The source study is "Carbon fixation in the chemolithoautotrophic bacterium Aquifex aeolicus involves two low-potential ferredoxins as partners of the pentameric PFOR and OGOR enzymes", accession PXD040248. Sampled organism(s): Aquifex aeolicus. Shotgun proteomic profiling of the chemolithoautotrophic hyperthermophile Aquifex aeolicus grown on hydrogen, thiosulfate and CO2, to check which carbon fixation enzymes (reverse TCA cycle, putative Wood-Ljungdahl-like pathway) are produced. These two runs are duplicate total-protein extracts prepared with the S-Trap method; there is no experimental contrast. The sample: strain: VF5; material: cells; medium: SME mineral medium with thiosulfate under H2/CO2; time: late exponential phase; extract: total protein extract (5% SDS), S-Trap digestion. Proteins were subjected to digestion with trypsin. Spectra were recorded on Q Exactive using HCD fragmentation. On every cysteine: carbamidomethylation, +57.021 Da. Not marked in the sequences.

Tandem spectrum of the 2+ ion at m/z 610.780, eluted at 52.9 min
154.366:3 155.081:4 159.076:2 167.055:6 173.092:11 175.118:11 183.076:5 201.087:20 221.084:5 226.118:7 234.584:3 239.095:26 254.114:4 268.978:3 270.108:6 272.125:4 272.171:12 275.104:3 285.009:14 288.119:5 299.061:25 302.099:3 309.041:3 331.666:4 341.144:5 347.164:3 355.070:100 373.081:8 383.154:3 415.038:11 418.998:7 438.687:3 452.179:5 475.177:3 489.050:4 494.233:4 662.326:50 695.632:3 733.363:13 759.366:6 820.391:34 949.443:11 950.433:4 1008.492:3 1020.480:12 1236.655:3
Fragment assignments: a2 (173.092); y1 (175.118); b2-H2O (183.076); b2 (201.087); b3-H2O (254.114); AES-H2O internal (270.108); b3 (272.125); AES internal (288.119); y6²⁺ (331.666); y3 (347.164); b4-H2O (383.154); y4 (494.233); y6 (662.326); y7 (733.363); y8 (820.391); y9 (949.443); y10 (1020.480)
Sequence: EAAESAPAFGDR (99%)
Modified residues: none | Intensity explained: 41% | Bonds covered: 8 of 11 | Protein's organism: Aquifex aeolicus | Stretches of unproven order: E1-A2, P7-A8, G10-D11